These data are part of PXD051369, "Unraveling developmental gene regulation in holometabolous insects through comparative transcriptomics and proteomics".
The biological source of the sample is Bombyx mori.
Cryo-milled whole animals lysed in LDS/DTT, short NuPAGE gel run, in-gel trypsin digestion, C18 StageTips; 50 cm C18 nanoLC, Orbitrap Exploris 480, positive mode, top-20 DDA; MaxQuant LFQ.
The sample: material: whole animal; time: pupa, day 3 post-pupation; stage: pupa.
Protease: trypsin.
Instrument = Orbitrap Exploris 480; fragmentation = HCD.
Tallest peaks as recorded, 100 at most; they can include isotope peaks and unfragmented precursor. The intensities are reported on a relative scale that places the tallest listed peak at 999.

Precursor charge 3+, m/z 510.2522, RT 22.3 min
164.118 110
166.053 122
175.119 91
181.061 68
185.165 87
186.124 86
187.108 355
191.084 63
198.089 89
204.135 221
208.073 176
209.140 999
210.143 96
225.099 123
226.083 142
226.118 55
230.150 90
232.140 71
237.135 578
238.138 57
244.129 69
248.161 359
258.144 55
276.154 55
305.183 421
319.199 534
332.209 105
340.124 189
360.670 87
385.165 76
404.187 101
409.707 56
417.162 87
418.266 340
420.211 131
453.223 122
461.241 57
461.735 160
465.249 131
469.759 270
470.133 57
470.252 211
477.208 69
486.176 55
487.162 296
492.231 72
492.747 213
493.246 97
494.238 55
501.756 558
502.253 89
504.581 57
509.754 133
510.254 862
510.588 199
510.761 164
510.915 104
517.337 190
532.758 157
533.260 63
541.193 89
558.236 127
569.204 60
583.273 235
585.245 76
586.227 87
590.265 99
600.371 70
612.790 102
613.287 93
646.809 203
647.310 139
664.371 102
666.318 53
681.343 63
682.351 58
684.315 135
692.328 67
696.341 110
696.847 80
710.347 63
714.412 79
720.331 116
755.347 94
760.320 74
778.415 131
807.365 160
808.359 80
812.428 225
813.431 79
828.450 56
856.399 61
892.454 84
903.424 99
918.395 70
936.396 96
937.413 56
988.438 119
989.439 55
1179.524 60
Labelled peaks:
204.135 y2+
305.183 y3+
420.211 y4+
583.273 y5+
720.331 y6+
360.670 y6++
807.365 y7+
404.187 y7++
936.396 y8+
532.758 y9++
1179.524 y10+
590.265 y10++
646.809 y11++
696.341 y12++
237.135 b2+
465.249 b4+
612.790 b10++
186.124 y2-H2O+
187.108 y2-NH3+
918.395 y8-H2O+
332.209 b3-H2O+
209.140 a2+
504.581 parent-NH3+++
510.254 parent+++
210.143 a2+ isotope
238.138 b2+ isotope
510.588 parent+++ isotope
533.260 y9++ isotope
613.287 b10++ isotope
647.310 y11++ isotope
696.847 y12++ isotope
Candidate peptides:
* HVLDKESHYDTGK, almost certain, 99%
Molecular formula: C66H101N19O23 | Calculated mass: 1527.7318 Da | Share of listed intensity explained: 43% | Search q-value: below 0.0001
Looks chimeric with: QNNM(ox)VVATK/2 at m/z 510.76, with y2+ 248.161, y3+ 319.199, y4+ 418.266, y5+ 517.337, y6+ 664.371, y7+ 778.415, y8+ 892.454